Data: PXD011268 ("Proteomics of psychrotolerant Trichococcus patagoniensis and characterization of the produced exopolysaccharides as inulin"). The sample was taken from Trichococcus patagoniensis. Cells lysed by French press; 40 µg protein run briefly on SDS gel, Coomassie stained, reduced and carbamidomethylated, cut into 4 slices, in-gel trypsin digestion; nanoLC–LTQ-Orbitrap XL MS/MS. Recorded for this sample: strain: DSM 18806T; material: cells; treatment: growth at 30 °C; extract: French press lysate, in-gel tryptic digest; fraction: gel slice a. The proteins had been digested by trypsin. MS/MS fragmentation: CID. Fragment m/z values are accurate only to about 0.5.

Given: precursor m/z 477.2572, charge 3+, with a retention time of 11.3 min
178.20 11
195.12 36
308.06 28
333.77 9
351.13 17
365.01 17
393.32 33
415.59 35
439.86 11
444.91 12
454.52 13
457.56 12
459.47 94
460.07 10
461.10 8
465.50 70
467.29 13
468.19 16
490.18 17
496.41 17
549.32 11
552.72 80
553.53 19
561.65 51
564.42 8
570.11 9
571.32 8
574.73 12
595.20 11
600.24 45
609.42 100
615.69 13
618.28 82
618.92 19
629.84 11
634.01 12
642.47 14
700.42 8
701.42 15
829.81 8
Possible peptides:
#1 GHIINGHTPVQEK - probable, 90%
Formula: C62H100N20O19
Precursor error: +1.7 ppm
Cleavages seen: 5 of 12
Source protein: Fructose-1,6-bisphosphatase class 3 (fbp, A0A2T5IN67)
Residues: 535-547
Order taken from the database: G1-H2, I4-H7, P9-E12
What each peak is: b2 (195.12); b3 (308.06); y6++ (351.13); b8++ (415.59); y9-H2O++ (496.41); y10++ (561.65); y5 (600.24); y11++ (618.28); b12++ (642.47); y6 (701.42)